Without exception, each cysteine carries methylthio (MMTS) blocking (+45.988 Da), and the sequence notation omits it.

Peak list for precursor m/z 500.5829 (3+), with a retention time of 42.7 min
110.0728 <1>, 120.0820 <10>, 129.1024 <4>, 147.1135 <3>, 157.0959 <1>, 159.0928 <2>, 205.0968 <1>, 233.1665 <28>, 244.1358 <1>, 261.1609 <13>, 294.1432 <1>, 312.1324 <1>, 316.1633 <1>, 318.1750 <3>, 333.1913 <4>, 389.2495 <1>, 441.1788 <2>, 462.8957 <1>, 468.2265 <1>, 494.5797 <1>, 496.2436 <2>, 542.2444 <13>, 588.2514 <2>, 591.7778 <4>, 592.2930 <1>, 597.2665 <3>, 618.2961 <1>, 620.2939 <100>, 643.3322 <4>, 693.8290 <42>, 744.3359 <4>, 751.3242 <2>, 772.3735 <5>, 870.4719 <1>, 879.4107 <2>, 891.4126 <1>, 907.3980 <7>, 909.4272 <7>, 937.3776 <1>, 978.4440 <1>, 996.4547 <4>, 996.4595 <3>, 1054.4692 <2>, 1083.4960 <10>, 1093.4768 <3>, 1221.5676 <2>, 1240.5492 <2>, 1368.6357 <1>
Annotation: {"147.11": "y1 +K", "333.19": "y2 +W", "496.24": "y3 +Y", "643.33": "y4 +F", "772.37": "y5 +E", "909.43": "y6 +H", "996.46": "y7 +S", "1083.50": "y8 +S", "542.24": "y8^2", "591.78": "y9^2 +V", "620.29": "y10^2 +G", "693.83": "y11^2 +F", "462.90": "y11^3", "261.16": "b2 +LF", "318.18": "b3 +G", "129.10": "y1-H2O", "316.16": "y2-NH3", "891.41": "y6-H2O", "978.44": "y7-H2O", "1221.57": "y10-H2O", "1368.64": "y11-H2O", "233.17": "a2", "494.58": "prec-H2O^3", "157.10": "GV internal", "205.10": "FG internal", "312.13": "SSH internal", "441.18": "SSHE internal", "110.07": "H immonium", "120.08": "F immonium", "159.09": "W immonium"}
Putative peptide: LFGVSSHEFYWK (0.99)
Molecular formula: C74H98N16O18 | Bond coverage: 11 of 11 | Precursor neutral mass: 1498.727 Da | Stretches of unproven order: none

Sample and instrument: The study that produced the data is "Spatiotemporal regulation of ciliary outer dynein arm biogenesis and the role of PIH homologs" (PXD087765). Sample from Trypanosoma brucei. The digestion used trypsin. Measurements were performed with TripleTOF 5600 as the instrument.